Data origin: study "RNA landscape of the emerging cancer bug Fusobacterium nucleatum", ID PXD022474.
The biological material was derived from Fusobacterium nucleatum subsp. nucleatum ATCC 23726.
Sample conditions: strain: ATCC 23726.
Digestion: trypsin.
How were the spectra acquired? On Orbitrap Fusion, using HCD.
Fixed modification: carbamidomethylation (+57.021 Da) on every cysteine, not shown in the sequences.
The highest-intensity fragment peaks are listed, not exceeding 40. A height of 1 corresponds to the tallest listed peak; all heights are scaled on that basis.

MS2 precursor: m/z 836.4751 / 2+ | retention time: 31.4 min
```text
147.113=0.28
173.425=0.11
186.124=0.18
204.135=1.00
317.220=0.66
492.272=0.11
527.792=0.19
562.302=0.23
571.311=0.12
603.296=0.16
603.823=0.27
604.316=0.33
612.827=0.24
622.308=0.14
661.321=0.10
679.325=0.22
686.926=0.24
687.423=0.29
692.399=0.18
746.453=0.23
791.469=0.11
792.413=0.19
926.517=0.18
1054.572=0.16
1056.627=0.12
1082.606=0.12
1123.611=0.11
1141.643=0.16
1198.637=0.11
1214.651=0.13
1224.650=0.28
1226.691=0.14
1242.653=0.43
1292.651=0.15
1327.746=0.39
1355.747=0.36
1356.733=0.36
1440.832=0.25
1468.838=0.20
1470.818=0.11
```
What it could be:
- SPDFRPLIGASTIIGK - 99%
Modifications: none | Calculated mass: 1670.9356 Da | Precursor error: +0.1 ppm | Bonds covered: 10 of 15 | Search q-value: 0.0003 | From protein: Nucleotide sugar dehydrogenase (wbtE, D5RFH2) | Taxon: Fusobacterium nucleatum | Observed mass: 1670.936 Da
Fragment matches:
```text
147.113=0.28 "y1"
173.425=0.11 "n/a"
186.124=0.18 "y2-H2O"
204.135=1.00 "y2"
317.220=0.66 "y3"
492.272=0.11 "b9²⁺"
527.792=0.19 "b10²⁺"
562.302=0.23 "b11-H2O²⁺"
571.311=0.12 "b11²⁺"
603.296=0.16 "b5"
603.823=0.27 "n/a"
604.316=0.33 "n/a"
612.827=0.24 "b12-H2O²⁺"
622.308=0.14 "n/a"
661.321=0.10 "n/a"
679.325=0.22 "n/a"
686.926=0.24 "y13²⁺"
687.423=0.29 "y13²⁺ iso1"
692.399=0.18 "n/a"
746.453=0.23 "y8"
791.469=0.11 "n/a"
792.413=0.19 "n/a"
926.517=0.18 "b8"
1054.572=0.16 "b10"
1056.627=0.12 "n/a"
1082.606=0.12 "n/a"
1123.611=0.11 "b11-H2O"
1141.643=0.16 "n/a"
1198.637=0.11 "n/a"
1214.651=0.13 "n/a"
1224.650=0.28 "b12-H2O"
1226.691=0.14 "n/a"
1242.653=0.43 "b12"
1292.651=0.15 "n/a"
1327.746=0.39 "a13"
1355.747=0.36 "b13"
1356.733=0.36 "n/a"
1440.832=0.25 "a14"
1468.838=0.20 "b14"
1470.818=0.11 "y14-NH3"
```